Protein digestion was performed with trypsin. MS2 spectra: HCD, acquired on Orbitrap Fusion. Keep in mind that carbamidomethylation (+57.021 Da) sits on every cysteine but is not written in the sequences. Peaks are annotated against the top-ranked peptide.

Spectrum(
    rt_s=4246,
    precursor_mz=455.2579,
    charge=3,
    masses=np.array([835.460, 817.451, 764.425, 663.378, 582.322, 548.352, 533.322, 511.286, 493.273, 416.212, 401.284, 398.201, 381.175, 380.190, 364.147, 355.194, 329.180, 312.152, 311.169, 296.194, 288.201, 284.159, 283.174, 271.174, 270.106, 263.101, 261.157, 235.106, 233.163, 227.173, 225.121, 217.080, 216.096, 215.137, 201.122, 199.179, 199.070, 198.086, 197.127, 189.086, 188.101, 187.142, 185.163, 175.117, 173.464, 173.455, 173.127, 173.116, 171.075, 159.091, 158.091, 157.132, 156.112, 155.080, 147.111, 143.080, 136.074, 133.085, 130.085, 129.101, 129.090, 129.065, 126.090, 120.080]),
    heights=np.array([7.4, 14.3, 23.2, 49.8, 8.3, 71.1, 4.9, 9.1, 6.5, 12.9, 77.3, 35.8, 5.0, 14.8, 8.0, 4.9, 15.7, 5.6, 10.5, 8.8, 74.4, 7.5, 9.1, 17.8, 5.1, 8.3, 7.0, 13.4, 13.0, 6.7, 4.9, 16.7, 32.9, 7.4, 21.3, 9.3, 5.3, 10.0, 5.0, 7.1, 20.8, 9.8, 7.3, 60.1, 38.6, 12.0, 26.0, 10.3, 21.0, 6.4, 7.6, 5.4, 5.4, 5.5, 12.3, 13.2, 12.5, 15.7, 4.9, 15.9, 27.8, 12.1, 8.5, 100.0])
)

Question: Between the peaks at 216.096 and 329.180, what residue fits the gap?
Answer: The peaks are 113.084 apart, matching leucine or isoleucine (L/I) with residue mass 113.084.

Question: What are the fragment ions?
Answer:
175.117,y1
288.201,y2
401.284,y3
548.352,y4
663.378,y5
764.425,y6
835.460,y7
216.096,b2
329.180,b3
416.212,b4
158.091,y1-NH3
271.174,y2-NH3
817.451,y7-H2O
198.086,b2-H2O
199.070,b2-NH3
311.169,b3-H2O
312.152,b3-NH3
398.201,b4-H2O
511.286,b5-H2O
582.322,b6-H2O
188.101,a2
173.127,LS-CO internal
187.142,TL-CO internal
189.086,TD-CO internal
197.127,TL-H2O internal
199.179,II-CO internal
201.122,LS internal
215.137,TL internal
217.080,TD internal
227.173,II internal
233.163,FI-CO internal
235.106,DF-CO internal
261.157,FI internal
263.101,DF internal
364.147,TDF internal
120.080,immonium F

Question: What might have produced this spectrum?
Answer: NTLSLATDFIIR
Conf.: very high